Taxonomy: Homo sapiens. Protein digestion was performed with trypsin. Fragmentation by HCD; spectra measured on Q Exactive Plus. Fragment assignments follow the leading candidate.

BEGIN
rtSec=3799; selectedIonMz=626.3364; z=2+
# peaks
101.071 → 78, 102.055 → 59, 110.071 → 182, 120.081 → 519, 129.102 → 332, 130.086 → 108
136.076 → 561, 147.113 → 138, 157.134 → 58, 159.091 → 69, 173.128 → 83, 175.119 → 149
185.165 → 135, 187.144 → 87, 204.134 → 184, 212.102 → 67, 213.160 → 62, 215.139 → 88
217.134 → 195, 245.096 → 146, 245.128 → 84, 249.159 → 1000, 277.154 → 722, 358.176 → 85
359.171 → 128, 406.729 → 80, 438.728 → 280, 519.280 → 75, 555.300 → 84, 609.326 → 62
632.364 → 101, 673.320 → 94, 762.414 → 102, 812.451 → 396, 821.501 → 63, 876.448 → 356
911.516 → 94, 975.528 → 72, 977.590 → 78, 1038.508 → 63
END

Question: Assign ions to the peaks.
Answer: 147.113 is y1+ +K, 204.134 is y2+ +G, 519.280 is y5+ +TVD, 632.364 is y6+ +L, 876.448 is y8+ +PM[Oxidation], 438.728 is y8++, 277.154 is b2+ +YI, 129.102 is y1-H2O+, 130.086 is y1-NH3+, 812.451 is y8-CH4SO+, 406.729 is y8-CH4SO++, 911.516 is y9-CH4SO+, 249.159 is a2+, 185.165 is IV-CO internal, 187.144 is LT-CO internal, 213.160 is IV internal, 215.139 is LT internal, 245.096 is PM[Oxidation] internal, 673.320 is PM[Oxidation]LTVD internal, 136.076 is imm(Y)

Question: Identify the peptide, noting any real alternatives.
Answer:
1. YIVPM[Oxidation]LTVDGK, 99%

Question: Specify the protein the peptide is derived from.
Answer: Aldo-keto reductase family 1 member A1 (AKR1A1, P14550), residues 298 to 308.